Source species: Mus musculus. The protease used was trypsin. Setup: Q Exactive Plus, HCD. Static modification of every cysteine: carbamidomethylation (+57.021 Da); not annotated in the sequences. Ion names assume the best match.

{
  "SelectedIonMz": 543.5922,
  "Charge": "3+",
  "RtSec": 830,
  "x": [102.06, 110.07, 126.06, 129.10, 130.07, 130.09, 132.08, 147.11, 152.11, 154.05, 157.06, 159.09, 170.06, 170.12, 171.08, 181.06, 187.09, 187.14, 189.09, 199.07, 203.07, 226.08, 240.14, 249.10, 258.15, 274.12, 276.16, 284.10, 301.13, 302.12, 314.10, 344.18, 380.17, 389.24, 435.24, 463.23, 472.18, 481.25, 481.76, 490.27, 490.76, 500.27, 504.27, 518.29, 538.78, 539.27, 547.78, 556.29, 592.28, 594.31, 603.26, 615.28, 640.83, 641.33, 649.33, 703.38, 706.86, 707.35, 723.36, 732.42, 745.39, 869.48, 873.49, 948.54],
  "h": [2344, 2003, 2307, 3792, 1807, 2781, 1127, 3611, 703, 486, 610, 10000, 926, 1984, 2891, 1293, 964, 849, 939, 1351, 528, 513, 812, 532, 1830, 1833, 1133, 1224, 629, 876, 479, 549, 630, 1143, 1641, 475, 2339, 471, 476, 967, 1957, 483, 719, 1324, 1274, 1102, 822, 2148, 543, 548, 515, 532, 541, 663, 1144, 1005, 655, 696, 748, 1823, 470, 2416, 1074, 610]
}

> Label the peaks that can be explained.
* 147.11 = y1+ +K
* 276.16 = y2+ +E
* 389.24 = y3+ +L
* 518.29 = y4+ +E
* 732.42 = y5+ +K[hydroxyisobutyryl]
* 869.48 = y6+ +H
* 435.24 = y6++
* 556.29 = y8++ +NQ
* 649.33 = y9++ +W
* 706.86 = y10++ +D
* 129.10 = y1-H2O+
* 130.09 = y1-NH3+
* 258.15 = y2-H2O+
* 130.07 = y2-NH3++
* 500.27 = y4-H2O+
* 490.27 = y7-H2O++
* 490.76 = y7-NH3++
* 547.78 = y8-NH3++
* 640.83 = y9-NH3++
* 199.07 = b2-H2O+
* 314.10 = b3-H2O+
* 102.06 = a1+
* 189.09 = a2+
* 203.07 = int. SD
* 274.12 = int. DW-CO
* 301.13 = int. WN
* 302.12 = int. DW
* 344.18 = int. K[hydroxyisobutyryl]E
* 380.17 = int. NQH
* 463.23 = int. HK[hydroxyisobutyryl]E-H2O
* 481.25 = int. HK[hydroxyisobutyryl]E
* 110.07 = imm. H
* 159.09 = imm. W
* 641.33 = y9-NH3++ isotope
* 707.35 = y10++ isotope

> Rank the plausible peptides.
ESDWNQHK[hydroxyisobutyryl]ELEK, fairly confident

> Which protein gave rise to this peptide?
Myc box-dependent-interacting protein 1 (Bin1, O08539), residues 563 to 574.

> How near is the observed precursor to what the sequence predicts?
From the calculated m/z, 543.5899, an error of +4.3 ppm follows.